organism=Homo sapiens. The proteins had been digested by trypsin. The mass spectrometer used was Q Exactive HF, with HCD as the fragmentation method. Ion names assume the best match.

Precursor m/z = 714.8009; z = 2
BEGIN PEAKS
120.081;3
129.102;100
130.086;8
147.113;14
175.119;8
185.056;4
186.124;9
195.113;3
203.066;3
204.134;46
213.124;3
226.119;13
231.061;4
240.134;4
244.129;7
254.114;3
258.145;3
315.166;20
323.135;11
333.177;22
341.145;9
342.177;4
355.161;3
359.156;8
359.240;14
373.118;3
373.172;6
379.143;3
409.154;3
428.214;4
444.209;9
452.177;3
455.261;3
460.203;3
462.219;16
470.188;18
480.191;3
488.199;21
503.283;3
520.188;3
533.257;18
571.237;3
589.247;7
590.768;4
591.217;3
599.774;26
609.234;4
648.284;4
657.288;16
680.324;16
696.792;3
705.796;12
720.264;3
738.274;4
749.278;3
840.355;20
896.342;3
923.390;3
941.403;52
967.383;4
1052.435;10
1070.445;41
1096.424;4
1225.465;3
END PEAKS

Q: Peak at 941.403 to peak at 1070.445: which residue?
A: The gap amounts to 129.042; the matching residue is glutamate (E) at residue mass 129.043.

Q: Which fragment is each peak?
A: 120.08 = imm. F | 129.10 = y1-18 | 130.09 = y1-17 | 147.11 = y1 | 186.12 = y2-18 | 203.07 = a2 | 204.13 = y2 | 231.06 = b2 | 240.13 = internal-KE-18 | 244.13 = internal-DK | 258.15 = internal-KE | 315.17 = y3-18 | 333.18 = y3 | 341.15 = b3-18 | 355.16 = internal-DKE-18 | 359.16 = b3 | 373.17 = internal-DKE | 379.14 = internal-C(cam)FA | 409.15 = internal-TC(cam)F | 444.21 = y4-18 | 460.20 = a4 | 462.22 = y4 | 470.19 = b4-18 | 480.19 = internal-TC(cam)FA | 488.20 = b4 | 533.26 = y5 | 571.24 = b5-18 | 589.25 = b5 | 590.77 = y10-18^2 | 599.77 = y10^2 | 648.28 = y11-18^2 | 657.29 = y11^2 | 680.32 = y6 | 705.80 = p-18^2 | 749.28 = b6 | 840.36 = y7 | 896.34 = b7 | 923.39 = y8-18 | 941.40 = y8 | 967.38 = b8 | 1052.44 = y9-18 | 1070.45 = y9 | 1096.42 = b9 | 1225.47 = b10

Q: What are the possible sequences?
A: DDKETC(cam)FAEEGK
Assignment confidence: high, 99%

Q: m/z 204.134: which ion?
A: The signal at m/z 204.134 is annotated y2: the last 2 residues (GK), charge 1+.

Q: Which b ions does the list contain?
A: b2, b3, b4, b5, b6, b7, b8, b9 and b10.